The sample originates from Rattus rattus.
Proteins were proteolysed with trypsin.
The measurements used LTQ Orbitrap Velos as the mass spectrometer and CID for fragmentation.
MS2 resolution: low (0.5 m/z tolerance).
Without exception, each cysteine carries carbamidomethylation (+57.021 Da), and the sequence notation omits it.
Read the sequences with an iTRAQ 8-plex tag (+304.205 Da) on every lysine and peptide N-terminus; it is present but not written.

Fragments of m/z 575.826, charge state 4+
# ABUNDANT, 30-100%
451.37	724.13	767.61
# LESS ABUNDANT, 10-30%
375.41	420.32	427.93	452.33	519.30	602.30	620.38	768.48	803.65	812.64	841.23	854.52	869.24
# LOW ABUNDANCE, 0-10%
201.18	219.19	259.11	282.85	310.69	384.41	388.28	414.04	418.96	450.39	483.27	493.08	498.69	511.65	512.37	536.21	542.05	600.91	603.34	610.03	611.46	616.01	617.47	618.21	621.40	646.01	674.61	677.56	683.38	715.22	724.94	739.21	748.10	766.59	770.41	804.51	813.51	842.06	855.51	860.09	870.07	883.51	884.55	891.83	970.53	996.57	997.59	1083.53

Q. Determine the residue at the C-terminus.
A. K, lysine.

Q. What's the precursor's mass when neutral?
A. Result 2299.275 Da; calc: (m/z − 1.00728) × 4.

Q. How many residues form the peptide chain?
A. 15 residues.

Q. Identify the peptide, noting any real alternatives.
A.
1. DVTFSPATIEEELIK (99%)

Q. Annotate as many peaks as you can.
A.
* 420.32 = b1
* 427.93 = b5++
* 451.37 = y1
* 452.33 = y1 isotope
* 519.30 = b2
* 602.30 = b3-H2O
* 603.34 = b3-H2O isotope
* 620.38 = b3
* 621.40 = b3 isotope
* 677.56 = y3
* 683.38 = b10++
* 724.13 = y10++
* 748.10 = b11++
* 767.61 = y11++
* 803.65 = b12-H2O++
* 812.64 = b12++
* 841.23 = y12++
* 854.52 = b5
* 855.51 = b5 isotope
* 860.09 = b13-H2O++
* 869.24 = b13++

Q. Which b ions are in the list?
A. b1, b2, b3, b5, b10, b11, b12 and b13.

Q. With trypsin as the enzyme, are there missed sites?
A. Missed sites: 0.

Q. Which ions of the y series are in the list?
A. y1, y3, y10, y11 and y12.